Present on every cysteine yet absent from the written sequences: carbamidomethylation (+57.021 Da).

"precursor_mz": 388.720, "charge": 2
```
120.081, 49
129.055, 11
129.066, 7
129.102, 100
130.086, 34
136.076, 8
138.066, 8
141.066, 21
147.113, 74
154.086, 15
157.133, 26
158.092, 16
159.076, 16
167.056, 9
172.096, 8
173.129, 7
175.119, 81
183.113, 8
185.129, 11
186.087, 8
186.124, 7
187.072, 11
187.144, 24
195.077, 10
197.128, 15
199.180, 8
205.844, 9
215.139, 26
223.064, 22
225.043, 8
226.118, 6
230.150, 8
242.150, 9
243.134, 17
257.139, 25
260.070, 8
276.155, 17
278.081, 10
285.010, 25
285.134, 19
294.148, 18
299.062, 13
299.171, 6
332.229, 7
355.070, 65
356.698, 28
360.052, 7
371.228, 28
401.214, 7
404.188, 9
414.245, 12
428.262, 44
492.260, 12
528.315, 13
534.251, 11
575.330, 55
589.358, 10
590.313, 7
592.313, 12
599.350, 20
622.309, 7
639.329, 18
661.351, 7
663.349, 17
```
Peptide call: IANAIM[Oxidation]K
Reliability: 99%
Alternative assignments: none
PTMs: oxidation on M6; Chemical formula: C33H61N9O10S; Calculated monoisotopic mass: 775.4262 Da; Explained intensity: 28%; Bond coverage: 5 of 6; Source protein: Fumarate hydratase, mitochondrial (FH, P07954); Location: 116-122; Measured neutral mass: 775.425 Da; Residues the ladder does not order: A4-I5
Ion assignments: 129.102 = y1-H2O, 130.086 = y1-NH3, 147.113 = y1, 157.133 = a2, 185.129 = b2, 230.150 = y2-CH4SO, 294.148 = y2, 299.171 = b3, 528.315 = y5-CH4SO, 592.313 = y5, 599.350 = y6-CH4SO, 663.349 = y6

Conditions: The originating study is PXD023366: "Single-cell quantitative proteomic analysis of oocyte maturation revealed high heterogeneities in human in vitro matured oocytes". The sample under study is from Homo sapiens. The sample: material: oocyte (single cell); time: metaphase II; treatment: in vitro maturation. Proteins were digested with trypsin. Instrument: Q Exactive HF, HCD.